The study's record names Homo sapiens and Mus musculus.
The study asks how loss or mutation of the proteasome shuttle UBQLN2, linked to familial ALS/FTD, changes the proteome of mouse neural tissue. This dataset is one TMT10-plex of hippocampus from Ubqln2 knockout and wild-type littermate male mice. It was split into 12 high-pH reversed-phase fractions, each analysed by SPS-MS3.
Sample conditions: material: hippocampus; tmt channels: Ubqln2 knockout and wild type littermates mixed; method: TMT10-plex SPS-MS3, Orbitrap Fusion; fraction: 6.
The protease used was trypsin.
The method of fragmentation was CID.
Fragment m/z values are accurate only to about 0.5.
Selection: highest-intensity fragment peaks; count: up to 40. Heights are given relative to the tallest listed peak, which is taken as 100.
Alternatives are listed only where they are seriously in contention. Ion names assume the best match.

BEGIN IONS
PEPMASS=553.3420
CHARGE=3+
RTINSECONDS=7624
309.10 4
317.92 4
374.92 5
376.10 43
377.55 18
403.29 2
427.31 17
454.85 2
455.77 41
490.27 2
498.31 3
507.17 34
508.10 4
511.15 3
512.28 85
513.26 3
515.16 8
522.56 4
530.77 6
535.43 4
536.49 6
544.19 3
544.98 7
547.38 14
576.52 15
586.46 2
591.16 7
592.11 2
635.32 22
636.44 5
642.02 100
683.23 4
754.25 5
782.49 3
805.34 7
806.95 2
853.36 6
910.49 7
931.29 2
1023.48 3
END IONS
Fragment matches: 376.10 -> y1 +K[+229.1629]; 507.17 -> y2 +M; 635.32 -> y3 +Q; 805.34 -> y5 +GI; 403.29 -> y5 2+; 683.23 -> b5; 754.25 -> b6 +A; 377.55 -> b6 2+; 853.36 -> b7 +V; 427.31 -> b7 2+; 910.49 -> b8 +G; 455.77 -> b8 2+; 1023.48 -> b9 +I; 512.28 -> b9 2+; 576.52 -> b10 2+ +Q; 642.02 -> b11 2+ +M; 515.16 -> y8-NH3 2+ or y8-H2O 2+; 547.38 -> precursor-H2O 3+; 508.10 -> y2 isotope; 636.44 -> y3 isotope
Candidates:
1. [+229.1629]-SPVVAAVGIQMK[+229.1629]: high, 99%
Mods: a TMT 6/10/11-plex tag on the N-terminus and a TMT 6/10/11-plex tag on K12; Theoretical neutral mass: 1657.0002 Da; Mass error: +2.4 ppm; Backbone bonds with an ion: 7 of 11; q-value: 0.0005; Precursor neutral mass: 1657.004 Da; Residues whose order the peaks leave open: S1-A5